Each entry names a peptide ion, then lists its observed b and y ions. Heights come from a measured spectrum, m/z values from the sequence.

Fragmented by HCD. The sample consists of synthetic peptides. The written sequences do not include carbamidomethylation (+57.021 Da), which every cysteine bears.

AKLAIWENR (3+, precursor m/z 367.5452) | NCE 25
175.119 : 10% (y(1))
192.634 : 1% (b(4)^2+)
200.139 : 9% (b(2))
209.606 : 1% (y(3)^2+)
289.162 : 45% (y(2))
302.646 : 10% (y(4)^2+)
313.223 : 11% (b(3))
342.216 : 5% (b(6)^2+)
359.188 : 1% (y(5)^2+)
384.261 : 37% (b(4))
418.204 : 100% (y(3))
497.345 : 27% (b(5))
515.296 : 2% (y(8)^2+)
604.284 : 75% (y(4))
683.424 : 3% (b(6))
717.368 : 3% (y(5))
788.405 : 2% (y(6))

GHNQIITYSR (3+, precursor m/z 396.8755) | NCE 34
175.119 : 53% (y(1))
195.088 : 35% (b(2))
262.151 : 19% (y(2))
309.131 : 17% (b(3))
425.214 : 29% (y(3))
437.189 : 68% (b(4))
526.262 : 100% (y(4))
550.273 : 37% (b(5))
639.346 : 36% (y(5))

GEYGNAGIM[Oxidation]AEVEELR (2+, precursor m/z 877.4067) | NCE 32
175.119 : 24% (y(1))
187.071 : 15% (b(2))
288.203 : 32% (y(2))
350.135 : 10% (b(3))
407.156 : 6% (b(4))
417.246 : 18% (y(3))
496.740 : 3% (y(8)^2+)
546.288 : 32% (y(4))
592.236 : 11% (b(6))
617.311 : 3% (y(11)^2+)
645.357 : 41% (y(5))
649.258 : 3% (b(7))
762.342 : 3% (b(8))
774.399 : 31% (y(6))
784.375 : 3% (y(14)^2+)
845.436 : 77% (y(7))
992.472 : 81% (y(8))
1105.556 : 15% (y(9))
1162.577 : 100% (y(10))
1233.614 : 34% (y(11))
1347.657 : 11% (y(12))
1404.679 : 15% (y(13))

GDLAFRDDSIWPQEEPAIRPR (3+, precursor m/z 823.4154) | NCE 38
173.056 : 4% (b(2))
175.119 : 29% (y(1))
214.640 : 3% (y(3)^2+)
271.182 : 2% (y(4)^2+)
272.172 : 44% (y(2))
286.140 : 23% (b(3))
355.227 : 100% (y(6)^2+)
357.177 : 13% (b(4))
419.748 : 24% (y(7)^2+)
428.273 : 8% (y(3))
484.270 : 5% (y(8)^2+)
504.245 : 4% (b(5))
541.357 : 5% (y(4))
548.299 : 9% (y(9)^2+)
596.825 : 89% (y(10)^2+)
612.394 : 6% (y(5))
638.801 : 4% (b(11)^2+)
660.346 : 7% (b(6))
689.865 : 16% (y(11)^2+)
709.447 : 80% (y(6))
775.373 : 10% (b(7))
789.923 : 12% (y(13)^2+)
838.489 : 21% (y(7))
890.400 : 49% (b(8))
967.532 : 18% (y(8))
977.432 : 64% (b(9))
1090.516 : 57% (b(10))
1095.591 : 9% (y(9))
1147.564 : 4% (b(20)^2+)
1148.595 : 3% (y(19)^2+)
1192.643 : 43% (y(10))
1276.596 : 32% (b(11))

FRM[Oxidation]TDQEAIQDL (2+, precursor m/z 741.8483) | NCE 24
132.102 : 14% (y(1))
247.129 : 25% (y(2))
304.177 : 3% (b(2))
375.187 : 71% (y(3))
398.176 : 1% (b(6)^2+)
451.212 : 2% (b(3))
462.698 : 11% (b(7)^2+)
488.271 : 15% (y(4))
498.216 : 68% (b(8)^2+)
552.260 : 4% (b(4))
554.758 : 36% (b(9)^2+)
559.309 : 5% (y(5))
618.788 : 28% (b(10)^2+)
667.287 : 15% (b(5))
676.301 : 40% (b(11)^2+)
688.351 : 3% (y(6))
795.345 : 10% (b(6))
816.410 : 2% (y(7))
924.388 : 22% (b(7))
931.437 : 4% (y(8))
995.425 : 76% (b(8))
1108.509 : 100% (b(9))
1179.520 : 1% (y(10))
1236.568 : 15% (b(10))
1351.595 : 3% (b(11))

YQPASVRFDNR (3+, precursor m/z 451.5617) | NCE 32
175.119 : 5% (y(1))
289.162 : 51% (y(2))
292.129 : 9% (b(2))
354.183 : 1% (y(5)^2+)
403.717 : 1% (y(6)^2+)
404.189 : 1% (y(3))
447.233 : 4% (y(7)^2+)
482.752 : 9% (y(8)^2+)
531.278 : 100% (y(9)^2+)
551.257 : 2% (y(4))
595.307 : 2% (y(10)^2+)
893.459 : 1% (y(7))

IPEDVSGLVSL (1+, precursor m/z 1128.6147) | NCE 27
211.144 : 4% (b(2))
219.134 : 1% (y(2))
318.202 : 2% (y(3))
340.187 : 3% (b(3))
455.214 : 18% (b(4))
488.308 : 1% (y(5))
554.282 : 36% (b(5))
575.340 : 4% (y(6))
641.314 : 22% (b(6))
674.408 : 2% (y(7))
698.336 : 75% (b(7))
811.420 : 80% (b(8))
910.488 : 100% (b(9))
997.520 : 19% (b(10))
1015.531 : 17% (y(10))

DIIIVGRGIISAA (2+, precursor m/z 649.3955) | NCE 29
161.092 : 28% (y(2))
229.118 : 85% (b(2))
248.124 : 34% (y(3))
342.202 : 100% (b(3))
361.208 : 15% (y(4))
412.753 : 5% (b(8)^2+)
422.256 : 2% (y(9)^2+)
455.286 : 64% (b(4))
469.295 : 8% (b(9)^2+)
525.837 : 2% (b(10)^2+)
535.340 : 3% (y(11)^2+)
554.355 : 11% (b(5))
569.353 : 4% (b(11)^2+)
687.415 : 5% (y(7))
744.436 : 71% (y(8))
767.477 : 9% (b(7))
824.499 : 13% (b(8))
843.505 : 85% (y(9))
937.583 : 61% (b(9))
956.589 : 74% (y(10))
1050.667 : 67% (b(10))
1069.673 : 26% (y(11))
1137.699 : 21% (b(11))